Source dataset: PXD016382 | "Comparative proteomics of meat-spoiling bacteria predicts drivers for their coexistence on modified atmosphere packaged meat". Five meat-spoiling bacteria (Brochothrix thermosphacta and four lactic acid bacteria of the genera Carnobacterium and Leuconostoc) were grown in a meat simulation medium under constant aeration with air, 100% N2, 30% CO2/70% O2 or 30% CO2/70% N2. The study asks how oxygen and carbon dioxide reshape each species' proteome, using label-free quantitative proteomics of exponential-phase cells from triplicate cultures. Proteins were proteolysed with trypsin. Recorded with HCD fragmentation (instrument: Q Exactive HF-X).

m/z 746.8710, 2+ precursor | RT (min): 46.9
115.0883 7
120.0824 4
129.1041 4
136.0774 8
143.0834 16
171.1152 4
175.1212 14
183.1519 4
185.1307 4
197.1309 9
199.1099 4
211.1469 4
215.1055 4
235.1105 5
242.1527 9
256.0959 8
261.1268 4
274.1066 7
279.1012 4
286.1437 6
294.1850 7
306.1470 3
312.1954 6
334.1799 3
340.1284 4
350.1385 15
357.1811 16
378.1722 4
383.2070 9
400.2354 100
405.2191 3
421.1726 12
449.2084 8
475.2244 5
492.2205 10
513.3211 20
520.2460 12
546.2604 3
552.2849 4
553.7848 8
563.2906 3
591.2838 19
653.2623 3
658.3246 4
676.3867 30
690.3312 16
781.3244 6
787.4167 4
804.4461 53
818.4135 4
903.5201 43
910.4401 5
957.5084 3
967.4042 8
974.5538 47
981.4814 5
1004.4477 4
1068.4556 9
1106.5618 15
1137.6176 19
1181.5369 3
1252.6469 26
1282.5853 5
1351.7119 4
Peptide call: IPTLTWQESM[Oxidation]DR (90%)
Modified residues: oxidation on M10; Molecular formula: C64H101N17O22S; Neutral mass: 1491.727 Da; Order taken from the database: E8-D11
Peaks accounted for: 175.1212: y1+, 183.1519: a2+, 211.1469: b2+, 294.1850: b3-H2O+, 312.1954: b3+, 653.2623: y5+, 658.3246: y11-CH4SO++, 690.3312: y11++, 781.3244: y6+, 967.4042: y7+, 1068.4556: y8+, 1181.5369: y9+, 1282.5853: y10+
Likely interfering peptide: AAVDYAVQYIPQR, 2+, precursor 747.40. Ions: 143.0834: b2+, 242.1527: b3+, 357.1811: b4+, 400.2354: y3+, 513.3211: y4+, 520.2460: b5+, 591.2838: b6+, 676.3867: y5+, 804.4461: y6+, 818.4135: b8+, 903.5201: y7+, 974.5538: y8+, 981.4814: b9+, 1137.6176: y9+, 1252.6469: y10+, 1351.7119: y11+